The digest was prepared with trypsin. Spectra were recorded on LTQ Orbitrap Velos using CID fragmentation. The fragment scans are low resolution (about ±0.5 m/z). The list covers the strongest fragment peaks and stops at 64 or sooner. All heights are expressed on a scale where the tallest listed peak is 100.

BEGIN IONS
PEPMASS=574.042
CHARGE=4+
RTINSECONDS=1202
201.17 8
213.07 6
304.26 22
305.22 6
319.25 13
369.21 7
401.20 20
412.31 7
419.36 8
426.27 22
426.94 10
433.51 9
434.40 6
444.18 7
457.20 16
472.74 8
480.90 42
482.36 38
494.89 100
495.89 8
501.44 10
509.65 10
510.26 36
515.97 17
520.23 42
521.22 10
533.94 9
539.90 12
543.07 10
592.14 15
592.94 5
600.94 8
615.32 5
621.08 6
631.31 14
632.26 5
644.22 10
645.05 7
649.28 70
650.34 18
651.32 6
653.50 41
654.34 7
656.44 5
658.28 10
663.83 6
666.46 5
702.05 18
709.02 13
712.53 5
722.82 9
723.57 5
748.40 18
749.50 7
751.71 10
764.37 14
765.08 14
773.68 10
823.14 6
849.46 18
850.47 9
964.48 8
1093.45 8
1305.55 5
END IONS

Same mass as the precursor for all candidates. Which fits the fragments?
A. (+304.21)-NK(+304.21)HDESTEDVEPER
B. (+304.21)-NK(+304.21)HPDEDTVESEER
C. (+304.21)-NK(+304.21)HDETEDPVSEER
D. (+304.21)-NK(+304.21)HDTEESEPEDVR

Candidate B: (+304.21)-NK(+304.21)HPDEDTVESEER.

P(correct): 0.99
Ion assignments: 304.26 y2 | 419.36 b1 | 426.27 b2 2+ | 494.89 b3 2+ | 515.97 b8 3+ | 520.23 y4 | 521.22 y4 13C | 592.14 b10 3+ or b5-H2O 2+ | 600.94 b5 2+ | 631.31 y5-H2O | 649.28 y5 | 650.34 y5 13C | 653.50 y11 2+ | 722.82 b7 2+ | 748.40 y6 | 749.50 y6 13C | 764.37 b8-H2O 2+ | 773.68 b8 2+ | 823.14 b9 2+ | 849.46 y7 | 850.47 y7 13C | 964.48 y8 | 1093.45 y9 | 1305.55 y11